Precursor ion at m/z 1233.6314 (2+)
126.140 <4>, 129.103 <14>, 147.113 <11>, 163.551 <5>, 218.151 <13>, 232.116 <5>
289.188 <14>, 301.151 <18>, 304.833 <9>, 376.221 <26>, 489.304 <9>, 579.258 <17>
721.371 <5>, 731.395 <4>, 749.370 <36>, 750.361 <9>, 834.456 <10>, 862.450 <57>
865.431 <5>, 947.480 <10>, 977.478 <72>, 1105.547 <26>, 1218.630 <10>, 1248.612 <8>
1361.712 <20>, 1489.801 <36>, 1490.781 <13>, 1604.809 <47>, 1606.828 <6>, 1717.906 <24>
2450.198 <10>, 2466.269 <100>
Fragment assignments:
mz,ion
129.103,y1-H2O
147.113,y1
218.151,y2
289.188,y3
301.151,b3
376.221,y4
489.304,y5
579.258,b5
721.371,a7
731.395,y7
749.370,b7
834.456,a8
862.450,b8
947.480,y9
977.478,b9
1105.547,y11
1218.630,y12
1248.612,b12
1361.712,b13
1489.801,y15
1604.809,y16
1606.828,b16
1717.906,y17
2466.269,precursor
Proposed peptide: KGDFMGILN[Deamidated]GTIIGTSENQLSAAK
Confidence: confident, 99%
Close rivals: none found
Mods: deamidation on N9 | Calculated monoisotopic mass: 2465.2472 Da | Error: +0.4 ppm | Cleavages seen: 15 of 23 | Source protein: Protein YloV (yloV, O34751) | Position in protein: 470-493 | Residues the ladder does not order: K1-D3, F4-M5, G6-I7, G10-I12, G14-T15, N18-Q19

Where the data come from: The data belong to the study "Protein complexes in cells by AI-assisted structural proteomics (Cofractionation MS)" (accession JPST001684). Organism of origin: Bacillus subtilis subsp. subtilis str. 168. The sample: strain: 168. Protein digestion was performed with trypsin. The instrument in this experiment was Q Exactive.